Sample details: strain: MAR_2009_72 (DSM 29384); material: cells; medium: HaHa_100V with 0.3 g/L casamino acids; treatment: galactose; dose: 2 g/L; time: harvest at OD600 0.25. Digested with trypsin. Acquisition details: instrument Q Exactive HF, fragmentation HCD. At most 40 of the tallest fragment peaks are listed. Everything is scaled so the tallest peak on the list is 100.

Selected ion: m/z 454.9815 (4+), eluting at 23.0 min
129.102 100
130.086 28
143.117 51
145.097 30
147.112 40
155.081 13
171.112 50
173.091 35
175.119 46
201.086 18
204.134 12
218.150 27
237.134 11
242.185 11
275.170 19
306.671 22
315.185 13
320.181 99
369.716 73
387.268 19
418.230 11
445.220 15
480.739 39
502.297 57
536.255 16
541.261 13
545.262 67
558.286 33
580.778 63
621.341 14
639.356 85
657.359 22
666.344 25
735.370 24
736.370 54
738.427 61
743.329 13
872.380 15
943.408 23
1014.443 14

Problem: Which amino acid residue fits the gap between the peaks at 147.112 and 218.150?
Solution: With a residue mass of 71.037, alanine (A) matches the gap of 71.038.

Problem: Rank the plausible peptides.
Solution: IKSDNVAEAAERDEAAK [99%]

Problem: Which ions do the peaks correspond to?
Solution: 129.10 -> y1-H2O | 130.09 -> y1-NH3 | 145.10 -> y3++ | 147.11 -> y1 | 173.09 -> internal AE-CO | 201.09 -> internal AE | 218.15 -> y2 | 242.19 -> b2 | 418.23 -> y4 | 445.22 -> y8++ | 480.74 -> y9++ | 536.26 -> y10-H2O++ | 541.26 -> b5-NH3 | 545.26 -> y10++ | 558.29 -> b5 | 580.78 -> y11++ | 657.36 -> b6
Another precursor seems to contribute: AVVHDVLR (2+, m/z 454.77): 171.11 -> b2 | 175.12 -> y1 | 387.27 -> y3 | 502.30 -> y4 | 639.36 -> y5 | 738.43 -> y6